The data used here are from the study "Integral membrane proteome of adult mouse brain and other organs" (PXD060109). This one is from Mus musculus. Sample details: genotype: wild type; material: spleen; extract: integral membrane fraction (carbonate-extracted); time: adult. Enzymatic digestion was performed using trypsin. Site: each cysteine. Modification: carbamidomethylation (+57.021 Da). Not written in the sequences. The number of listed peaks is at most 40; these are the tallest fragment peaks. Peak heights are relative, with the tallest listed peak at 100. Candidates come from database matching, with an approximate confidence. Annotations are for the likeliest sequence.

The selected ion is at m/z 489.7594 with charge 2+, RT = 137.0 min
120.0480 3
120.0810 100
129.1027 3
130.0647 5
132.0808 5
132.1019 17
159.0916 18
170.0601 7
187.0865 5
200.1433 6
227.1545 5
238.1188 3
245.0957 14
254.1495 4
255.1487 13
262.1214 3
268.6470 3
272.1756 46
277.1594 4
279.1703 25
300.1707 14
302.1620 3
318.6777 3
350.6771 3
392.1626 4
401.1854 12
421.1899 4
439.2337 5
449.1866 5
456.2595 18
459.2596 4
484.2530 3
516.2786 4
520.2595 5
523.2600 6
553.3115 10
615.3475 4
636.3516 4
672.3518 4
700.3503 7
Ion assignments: 132.10 -> y1, 279.17 -> y2, 523.26 -> y4, 300.17 -> b2, 456.26 -> b4, 553.31 -> b5, 700.35 -> b6, 459.26 -> y4-64, 516.28 -> y5-64, 615.35 -> y6-64, 636.35 -> b6-64, 272.18 -> a2, 672.35 -> a6, 245.10 -> int PM(+15.99), 254.15 -> int VGP, 392.16 -> int PM(+15.99)F, 401.19 -> int VGPM(+15.99), 449.19 -> int GPM(+15.99)F, 120.08 -> immonium F, 159.09 -> immonium W
Candidates: {"WIVGPM(+15.99)FL": "good"}
Share of listed intensity explained: 78%; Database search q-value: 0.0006; From protein: NADPH oxidase 2 (Cybb, Q61093); Residues: 272-279; Organism: Mus musculus; Cleavage: one end was not made by the enzyme; Residues whose order the peaks leave open: W1-I2, V3-G4